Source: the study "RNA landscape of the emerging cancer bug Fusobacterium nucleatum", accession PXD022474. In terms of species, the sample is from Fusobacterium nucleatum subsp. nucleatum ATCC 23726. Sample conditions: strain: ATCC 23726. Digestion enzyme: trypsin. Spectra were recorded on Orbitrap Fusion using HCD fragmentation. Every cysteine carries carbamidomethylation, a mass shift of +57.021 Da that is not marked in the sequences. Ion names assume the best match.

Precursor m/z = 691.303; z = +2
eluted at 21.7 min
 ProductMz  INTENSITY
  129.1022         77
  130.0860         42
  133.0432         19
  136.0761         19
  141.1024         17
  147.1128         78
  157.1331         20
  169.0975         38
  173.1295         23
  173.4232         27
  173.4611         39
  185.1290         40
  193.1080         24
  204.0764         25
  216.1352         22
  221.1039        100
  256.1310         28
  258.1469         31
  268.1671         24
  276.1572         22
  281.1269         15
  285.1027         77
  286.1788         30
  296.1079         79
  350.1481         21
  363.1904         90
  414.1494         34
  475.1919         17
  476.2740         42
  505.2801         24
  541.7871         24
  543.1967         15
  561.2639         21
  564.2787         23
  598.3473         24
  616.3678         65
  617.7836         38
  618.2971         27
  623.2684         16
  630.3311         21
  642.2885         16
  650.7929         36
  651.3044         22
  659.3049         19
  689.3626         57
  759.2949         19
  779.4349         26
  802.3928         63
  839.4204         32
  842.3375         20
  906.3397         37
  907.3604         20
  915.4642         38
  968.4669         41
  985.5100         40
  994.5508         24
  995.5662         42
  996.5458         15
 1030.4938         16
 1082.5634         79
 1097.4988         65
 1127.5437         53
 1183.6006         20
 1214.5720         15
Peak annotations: b2-CH4SO 221.1039; y3 363.1904; y1 147.1128; b2 285.1027; y1-H2O 129.1022; y9 1097.4988; y4 476.2740; y1-NH3 130.0860; y8 968.4669; y10++ 617.7836; b7 906.3397; b3 414.1494; y7 839.4204; y2-H2O 258.1469; y2 276.1572; b3-CH4SO 350.1481; b7-CH4SO 842.3375; b6-H2O 759.2949; precursor-CH4SO++ 659.3049; b4 543.1967
Candidate sequences:
1. M[Oxidation]HEESFEISEK, secure, 99%
Chemical formula: C58H88N14O23S | Backbone bonds with an ion: 8 of 10 | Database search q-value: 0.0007 | Protein: S-adenosylmethionine:tRNA ribosyltransferase-isomerase (queA, Q8R620) | Protein's organism: Fusobacterium nucleatum | Observed mass: 1380.591 Da | Order not fixed by the main ion series: S5-E7